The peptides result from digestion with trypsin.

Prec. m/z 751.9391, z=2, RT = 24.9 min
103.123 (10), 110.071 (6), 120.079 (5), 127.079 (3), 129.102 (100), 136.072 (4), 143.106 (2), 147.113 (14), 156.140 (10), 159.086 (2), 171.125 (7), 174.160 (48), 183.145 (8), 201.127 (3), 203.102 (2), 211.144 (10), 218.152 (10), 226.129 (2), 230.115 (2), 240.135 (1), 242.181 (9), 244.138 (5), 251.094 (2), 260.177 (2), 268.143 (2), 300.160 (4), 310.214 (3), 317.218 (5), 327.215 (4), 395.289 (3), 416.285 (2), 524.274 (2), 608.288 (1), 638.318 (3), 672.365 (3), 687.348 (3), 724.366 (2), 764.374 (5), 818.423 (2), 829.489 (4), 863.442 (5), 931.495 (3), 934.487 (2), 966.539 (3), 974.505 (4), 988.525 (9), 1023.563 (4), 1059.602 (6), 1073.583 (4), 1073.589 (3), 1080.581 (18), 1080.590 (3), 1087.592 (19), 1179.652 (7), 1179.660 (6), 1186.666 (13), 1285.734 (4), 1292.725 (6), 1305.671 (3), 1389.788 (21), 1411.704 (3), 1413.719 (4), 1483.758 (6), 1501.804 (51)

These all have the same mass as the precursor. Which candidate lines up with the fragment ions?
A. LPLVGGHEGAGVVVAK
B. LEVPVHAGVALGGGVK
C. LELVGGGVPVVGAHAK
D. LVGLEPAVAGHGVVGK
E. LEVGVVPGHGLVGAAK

A, that is, LPLVGGHEGAGVVVAK.

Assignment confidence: 99%
Identified fragments: [(129.10, "y1-H2O"), (1389.79, "y15"), (1087.59, "b12"), (1080.58, "y12"), (147.11, "y1"), (1186.67, "b13"), (218.15, "y2"), (211.14, "b2"), (988.53, "b11"), (1179.65, "y13"), (1292.73, "y14"), (110.07, "H immonium"), (1059.60, "a12"), (317.22, "y3"), (1285.73, "b14"), (1023.56, "y11"), (829.49, "y9"), (966.54, "y10"), (310.21, "int(PLV)"), (201.13, "y2-NH3"), (931.50, "b10"), (416.29, "y4")]